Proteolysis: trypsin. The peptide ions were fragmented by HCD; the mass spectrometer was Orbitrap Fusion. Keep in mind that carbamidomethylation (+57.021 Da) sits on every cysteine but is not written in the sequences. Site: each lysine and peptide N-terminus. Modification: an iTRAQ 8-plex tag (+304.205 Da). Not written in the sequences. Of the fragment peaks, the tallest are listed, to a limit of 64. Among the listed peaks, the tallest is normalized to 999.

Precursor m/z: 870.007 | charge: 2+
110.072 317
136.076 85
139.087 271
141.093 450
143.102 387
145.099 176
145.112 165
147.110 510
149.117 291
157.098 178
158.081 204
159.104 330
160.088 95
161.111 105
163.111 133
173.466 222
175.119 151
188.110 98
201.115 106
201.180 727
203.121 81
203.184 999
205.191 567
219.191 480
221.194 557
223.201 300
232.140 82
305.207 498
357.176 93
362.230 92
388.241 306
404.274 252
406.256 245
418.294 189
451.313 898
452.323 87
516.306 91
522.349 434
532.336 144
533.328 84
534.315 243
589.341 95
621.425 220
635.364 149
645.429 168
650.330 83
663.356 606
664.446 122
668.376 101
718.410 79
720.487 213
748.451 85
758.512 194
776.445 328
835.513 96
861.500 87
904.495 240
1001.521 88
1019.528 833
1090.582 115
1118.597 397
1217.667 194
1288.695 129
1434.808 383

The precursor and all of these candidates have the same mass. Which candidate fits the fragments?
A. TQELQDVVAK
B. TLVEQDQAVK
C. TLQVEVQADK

Option A, TQELQDVVAK. Matched ions (b and y): 14 for A, 5 for B and 3 for C.

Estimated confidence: 99%
Ions assigned: int LQD 357.176, b1 406.256, y1 451.313, b2-18 516.306, y2 522.349, b2 534.315, y3 621.425, a3 635.364, b3 663.356, y4 720.487, b4 776.445, y5 835.513, parent-17^2+ 861.500, b5 904.495, b6-18 1001.521, b6 1019.528, b7 1118.597, b8 1217.667, b9 1288.695